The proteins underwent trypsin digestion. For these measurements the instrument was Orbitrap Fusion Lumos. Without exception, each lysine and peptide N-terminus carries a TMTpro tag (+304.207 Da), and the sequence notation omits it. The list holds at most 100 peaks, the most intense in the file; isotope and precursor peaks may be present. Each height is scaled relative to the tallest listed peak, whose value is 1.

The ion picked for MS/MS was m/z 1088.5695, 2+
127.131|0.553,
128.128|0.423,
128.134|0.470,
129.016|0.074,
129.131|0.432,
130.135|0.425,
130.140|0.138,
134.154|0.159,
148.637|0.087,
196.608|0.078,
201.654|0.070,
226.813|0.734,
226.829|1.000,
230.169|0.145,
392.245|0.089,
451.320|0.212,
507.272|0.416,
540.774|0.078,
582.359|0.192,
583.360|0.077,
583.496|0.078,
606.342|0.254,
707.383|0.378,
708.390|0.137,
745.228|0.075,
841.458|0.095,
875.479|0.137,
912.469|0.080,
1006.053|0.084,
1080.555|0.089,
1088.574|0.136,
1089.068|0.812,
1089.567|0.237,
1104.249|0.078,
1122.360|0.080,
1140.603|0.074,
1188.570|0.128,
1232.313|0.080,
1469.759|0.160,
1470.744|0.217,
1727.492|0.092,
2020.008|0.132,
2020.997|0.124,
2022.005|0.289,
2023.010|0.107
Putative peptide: SDVTPALSEMMQMK
Reliability: confident
Close rivals: none
PTMs: only the fixed ones; Molecular formula: C80[13C]14H160N18[15N]4O29S3; Precursor error: +0.4 ppm; Share of listed intensity explained: 50%; Bonds covered: 9 of 13
Annotation: [(127.131, "tag reporter"), (128.134, "tag reporter"), (129.131, "tag reporter"), (130.135, "tag reporter"), (128.128, "tag reporter"), (507.272, "b2"), (707.383, "b4"), (606.342, "b3"), (451.320, "y1"), (582.359, "y2"), (1469.759, "y10"), (134.154, "tag reporter"), (130.140, "tag reporter"), (708.390, "b4 iso1"), (875.479, "b6"), (1088.574, "p^2"), (1188.570, "y7"), (841.458, "y4"), (392.245, "b1"), (583.360, "y2 iso1")]